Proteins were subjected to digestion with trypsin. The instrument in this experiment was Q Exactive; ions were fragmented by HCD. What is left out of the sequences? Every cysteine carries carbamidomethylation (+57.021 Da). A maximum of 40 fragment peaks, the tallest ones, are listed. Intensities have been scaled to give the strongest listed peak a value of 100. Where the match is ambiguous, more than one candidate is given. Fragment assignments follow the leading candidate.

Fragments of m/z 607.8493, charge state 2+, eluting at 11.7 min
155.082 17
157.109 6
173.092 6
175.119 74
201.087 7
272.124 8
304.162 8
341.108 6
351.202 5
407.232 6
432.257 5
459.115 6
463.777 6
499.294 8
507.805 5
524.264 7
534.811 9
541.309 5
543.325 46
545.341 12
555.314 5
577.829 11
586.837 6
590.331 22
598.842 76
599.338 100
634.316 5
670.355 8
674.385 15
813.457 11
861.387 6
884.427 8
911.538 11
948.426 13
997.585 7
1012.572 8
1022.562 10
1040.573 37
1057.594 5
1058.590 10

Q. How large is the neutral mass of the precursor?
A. With 1.00728 as the proton mass, (m/z − 1.00728) × 2 = 1213.684 Da.

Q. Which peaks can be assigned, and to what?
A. 175.119 y1 +R, 304.162 y2 +E, 432.257 y3 +K, 545.341 y4 +I, 674.385 y5 +E, 507.805 y8(2+) +ALR, 543.325 y9(2+) +A, 201.087 b2 +EA, 272.124 b3 +A, 541.309 b5 +LR, 670.355 b6 +E, 911.538 b8 +IK, 1040.573 b9 +E, 157.109 y1-H2O, 813.457 y6-NH3, 407.232 y6-NH3(2+), 463.777 y7-NH3(2+), 997.585 y8-NH3, 499.294 y8-NH3(2+), 534.811 y9-NH3(2+), 1022.562 b9-H2O, 173.092 a2, 1012.572 a9, 598.842 p-H2O(2+), 599.338 p-NH3(2+)

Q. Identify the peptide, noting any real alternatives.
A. EAALREIKER, 99%

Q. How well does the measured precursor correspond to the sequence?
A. Against the calculated m/z of 607.8462, the error is +5.1 ppm.